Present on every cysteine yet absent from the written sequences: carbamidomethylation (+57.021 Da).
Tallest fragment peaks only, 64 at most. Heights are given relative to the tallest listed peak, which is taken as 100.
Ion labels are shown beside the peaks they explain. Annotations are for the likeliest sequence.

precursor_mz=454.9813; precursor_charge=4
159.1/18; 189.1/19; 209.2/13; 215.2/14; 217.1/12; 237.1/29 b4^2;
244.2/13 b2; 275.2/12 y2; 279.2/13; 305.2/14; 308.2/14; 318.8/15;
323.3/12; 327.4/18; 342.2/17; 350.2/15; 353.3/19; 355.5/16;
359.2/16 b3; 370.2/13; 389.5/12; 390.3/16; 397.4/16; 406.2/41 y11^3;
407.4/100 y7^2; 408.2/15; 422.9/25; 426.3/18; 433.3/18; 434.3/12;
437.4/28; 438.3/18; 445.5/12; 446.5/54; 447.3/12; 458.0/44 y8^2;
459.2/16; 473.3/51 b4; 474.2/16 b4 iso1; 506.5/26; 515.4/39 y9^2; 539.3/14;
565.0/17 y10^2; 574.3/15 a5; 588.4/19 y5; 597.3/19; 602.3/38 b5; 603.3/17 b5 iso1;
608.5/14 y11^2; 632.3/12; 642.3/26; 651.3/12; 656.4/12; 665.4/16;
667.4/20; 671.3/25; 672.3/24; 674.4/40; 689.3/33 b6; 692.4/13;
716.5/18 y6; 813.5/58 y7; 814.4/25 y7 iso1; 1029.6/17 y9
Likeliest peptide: SRDNESVDTPQEALKK (confidence 99%)
PTMs: none | Calculated mass: 1815.8963 Da | Matched intensity: 45% | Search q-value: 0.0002 | Neutral mass: 1815.896 Da | Order not fixed by the main ion series: S1-R2, E12-L14

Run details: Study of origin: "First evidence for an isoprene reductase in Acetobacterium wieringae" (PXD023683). Sample details: organism: enrichment culture (Acetobacterium wieringae and Comamonas sp.); material: cells; medium: H2/bicarbonate minimal medium; treatment: isoprene; time: 10 days. enzyme=trypsin. Acquisition details: instrument Orbitrap Fusion Lumos, fragmentation HCD. Fragment masses are of low resolution, good to about 0.5 m/z.